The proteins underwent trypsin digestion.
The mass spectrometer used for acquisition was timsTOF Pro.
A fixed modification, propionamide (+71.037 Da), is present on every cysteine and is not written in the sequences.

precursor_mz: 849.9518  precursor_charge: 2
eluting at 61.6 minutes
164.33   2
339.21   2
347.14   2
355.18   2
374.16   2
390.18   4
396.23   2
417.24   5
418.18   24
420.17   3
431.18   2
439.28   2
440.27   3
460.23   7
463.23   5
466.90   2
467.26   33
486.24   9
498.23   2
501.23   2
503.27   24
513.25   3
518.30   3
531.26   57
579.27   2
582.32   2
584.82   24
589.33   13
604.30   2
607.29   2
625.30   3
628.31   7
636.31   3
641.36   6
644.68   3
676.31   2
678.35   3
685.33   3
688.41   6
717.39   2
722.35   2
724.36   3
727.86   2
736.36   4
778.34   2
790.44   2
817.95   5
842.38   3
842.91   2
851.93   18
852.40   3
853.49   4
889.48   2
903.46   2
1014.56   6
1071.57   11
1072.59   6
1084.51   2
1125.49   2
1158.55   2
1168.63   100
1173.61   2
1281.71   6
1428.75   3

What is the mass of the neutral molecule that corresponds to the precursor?
Mass (neutral) 1697.889 Da, computed as (m/z − 1.00728) × 2.

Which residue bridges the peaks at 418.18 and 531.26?
The spacing comes out at 113.08. That corresponds to leucine or isoleucine (L/I), residue mass 113.08.

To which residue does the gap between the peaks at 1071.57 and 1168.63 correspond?
The gap amounts to 97.06; the matching residue is proline (P) at residue mass 97.05.

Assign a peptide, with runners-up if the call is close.
GAAAM[+15.9949]IPGPQTVATEIR (confidence 0.99)

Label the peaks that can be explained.
417.24 is y3, 418.18 is b5, 467.26 is b6-CH4SO, 503.27 is a6, 513.25 is b6-H2O, 518.30 is y4, 531.26 is b6, 584.82 is y11(2+), 589.33 is y5, 628.31 is b7, 641.36 is y12(2+), 685.33 is b8, 688.41 is y6, 817.95 is parent-CH4SO(2+), 1014.56 is y9, 1071.57 is y10, 1168.63 is y11, 1281.71 is y12, 1428.75 is y13

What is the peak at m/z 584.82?
m/z: 584.82 | Ion: y11(2+) | Description: the last 11 residues (PGPQTVATEIR), charge 2+

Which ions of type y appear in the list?
y3, y4, y5, y6, y9, y10, y11, y12 and y13.

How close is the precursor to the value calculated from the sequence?
Against the calculated m/z of 849.9458, the error is +7.1 ppm.

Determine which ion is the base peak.
At m/z 1168.63 the ion is y11, which denotes the last 11 residues (PGPQTVATEIR), charge 1+.